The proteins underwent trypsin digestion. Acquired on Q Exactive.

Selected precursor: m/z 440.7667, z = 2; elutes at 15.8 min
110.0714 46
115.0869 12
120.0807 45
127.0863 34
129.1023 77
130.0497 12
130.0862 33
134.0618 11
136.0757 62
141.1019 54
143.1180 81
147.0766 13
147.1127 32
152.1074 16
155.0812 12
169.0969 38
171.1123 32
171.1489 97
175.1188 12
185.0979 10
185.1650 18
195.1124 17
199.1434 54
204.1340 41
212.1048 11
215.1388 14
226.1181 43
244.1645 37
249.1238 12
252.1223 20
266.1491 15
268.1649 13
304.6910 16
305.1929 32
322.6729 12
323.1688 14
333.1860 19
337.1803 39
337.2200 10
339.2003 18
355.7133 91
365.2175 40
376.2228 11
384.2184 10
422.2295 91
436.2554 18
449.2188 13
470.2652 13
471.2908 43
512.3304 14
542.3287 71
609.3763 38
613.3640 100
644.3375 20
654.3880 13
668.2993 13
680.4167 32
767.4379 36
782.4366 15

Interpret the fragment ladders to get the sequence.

The precursor at m/z 440.7667, charge 2+, has a neutral mass of 879.519 Da.

Start at 19.018 (water plus a proton) and follow the y series from the C-terminus:
y1 147.1127: +128.0949 = K
y2 204.1340: +57.0213 = G
y(n) 471.2908: +267.1568 = residues not identified by this step
y(n) 542.3287: +71.0379 = A
y(n) 613.3640: +71.0353 = A
y(n) 767.4379: +154.0739 = a gap that may be G + P (this step gives no order)
Beyond the last y ion, up to the whole peptide (MH+): 113.09 = L/I

In the b series, reading runs from the N-terminus and begins at a proton (1.007):
b2 171.1123: +170.1050 = a gap that may be A + V, or G + L/I (this step gives no order)
b3 268.1649: +97.0526 = P
b4 339.2003: +71.0354 = A

Joining the ladders at b 171.1123 and y 767.4379: 57.02 = G

Partial sequence: LGPAA(267.1568 Da)GK. L is written for L/I.

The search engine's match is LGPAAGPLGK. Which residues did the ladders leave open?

- GPL: calculated 267.158, observed 267.1568
Its calculated mass is 879.518 Da, and the precursor gives 879.519.

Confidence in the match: very strong, 99%
Ions assigned: 129.1023 [y1-H2O] | 130.0862 [y1-NH3] | 143.1180 [a2] | 147.1127 [y1] | 171.1123 [b2] | 204.1340 [y2] | 226.1181 [internal GPA] | 268.1649 [b3] | 339.2003 [b4] | 355.7133 [y8++] | 384.2184 [y9++] | 471.2908 [y5] | 542.3287 [y6] | 613.3640 [y7] | 767.4379 [y9]